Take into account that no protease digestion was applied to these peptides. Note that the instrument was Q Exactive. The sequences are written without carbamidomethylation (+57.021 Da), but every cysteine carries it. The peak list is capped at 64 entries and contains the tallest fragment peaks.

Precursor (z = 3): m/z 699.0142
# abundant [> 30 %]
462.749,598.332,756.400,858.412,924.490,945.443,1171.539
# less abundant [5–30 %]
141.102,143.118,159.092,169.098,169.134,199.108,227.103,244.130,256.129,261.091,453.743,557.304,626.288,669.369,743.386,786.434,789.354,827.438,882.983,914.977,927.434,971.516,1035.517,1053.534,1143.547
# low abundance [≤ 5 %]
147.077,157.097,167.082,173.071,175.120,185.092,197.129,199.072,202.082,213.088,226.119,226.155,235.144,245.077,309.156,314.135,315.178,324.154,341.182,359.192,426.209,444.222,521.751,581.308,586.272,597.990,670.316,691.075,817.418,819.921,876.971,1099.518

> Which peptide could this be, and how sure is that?
- GTRELWDSPEPASAPRTPQ - confident

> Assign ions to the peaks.
int(PA-28) 141.102
y1 147.077
int(SP-28) 157.097
W immonium 159.092
int(SP-18) 167.082
int(PA) 169.098
int(SP) 185.092
int(TP) 199.108
y2-18 226.119
y2-17 227.103
y2 244.130
int(PAS) 256.129
int(SPE) 314.135
b3 315.178
int(PEP) 324.154
b4-18 426.209
b4 444.222
y9-18^2 453.743
y9^2 462.749
b9^2 521.751
b5 557.304
y5-17 581.308
b10^2 586.272
y5 598.332
b11-17^2 626.288
y6 669.369
b12^2 670.316
b6 743.386
y7 756.400
y8 827.438
b7 858.412
y9 924.490
b8-18 927.434
b8 945.443
y10-18 1035.517
y10 1053.534
a10 1143.547
b10 1171.539